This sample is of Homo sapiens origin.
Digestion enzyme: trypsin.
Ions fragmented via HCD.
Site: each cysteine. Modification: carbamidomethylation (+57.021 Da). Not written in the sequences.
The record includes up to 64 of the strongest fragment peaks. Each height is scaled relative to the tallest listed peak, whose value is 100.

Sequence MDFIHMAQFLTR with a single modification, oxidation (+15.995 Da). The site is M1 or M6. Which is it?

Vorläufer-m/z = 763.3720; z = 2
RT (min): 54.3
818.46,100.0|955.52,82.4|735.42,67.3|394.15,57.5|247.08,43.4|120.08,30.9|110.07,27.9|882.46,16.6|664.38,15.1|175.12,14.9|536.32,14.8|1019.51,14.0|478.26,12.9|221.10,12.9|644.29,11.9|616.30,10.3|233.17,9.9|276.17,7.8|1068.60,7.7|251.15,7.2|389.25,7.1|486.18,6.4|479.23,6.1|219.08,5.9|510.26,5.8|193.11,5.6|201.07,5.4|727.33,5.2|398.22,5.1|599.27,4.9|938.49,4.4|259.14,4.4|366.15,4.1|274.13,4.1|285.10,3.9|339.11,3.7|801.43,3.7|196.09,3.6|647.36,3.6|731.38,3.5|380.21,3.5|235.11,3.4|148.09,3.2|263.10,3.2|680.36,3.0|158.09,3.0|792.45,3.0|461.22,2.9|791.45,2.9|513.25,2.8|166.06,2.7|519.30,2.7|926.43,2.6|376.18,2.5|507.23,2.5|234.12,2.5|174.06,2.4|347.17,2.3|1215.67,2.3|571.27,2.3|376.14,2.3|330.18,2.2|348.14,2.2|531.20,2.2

The ions b2 at 247.08, b3 at 394.15 and y7 at 882.46 fit M6 and not M1. Site assignment: M6 (MDFIHM(+15.99)AQFLTR).

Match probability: 99%
Identified fragments:
m/z 110.07: imm(H)
m/z 120.08: imm(F)
m/z 158.09: y1-NH3
m/z 175.12: y1
m/z 219.08: a2
m/z 235.11: DF-CO internal
m/z 247.08: b2
m/z 251.15: IH internal
m/z 259.14: y2-NH3
m/z 263.10: DF internal
m/z 276.17: y2
m/z 285.10: HM(+15.99) internal
m/z 347.17: AQF internal
m/z 366.15: a3
m/z 376.14: b3-H2O
m/z 389.25: y3
m/z 394.15: b3
m/z 478.26: y8-CH4SO++
m/z 479.23: a4
m/z 507.23: b4
m/z 510.26: y8++
m/z 513.25: DFIH internal
m/z 519.30: y4-NH3
m/z 536.32: y4
m/z 616.30: a5
m/z 644.29: b5
m/z 647.36: y5-NH3
m/z 664.38: y5
m/z 727.33: b6-CH4SO
m/z 731.38: precursor-CH4SO++
m/z 735.42: y6
m/z 818.46: y7-CH4SO
m/z 882.46: y7
m/z 926.43: b8-CH4SO
m/z 955.52: y8-CH4SO
m/z 1019.51: y8
m/z 1068.60: y9-CH4SO
m/z 1215.67: y10-CH4SO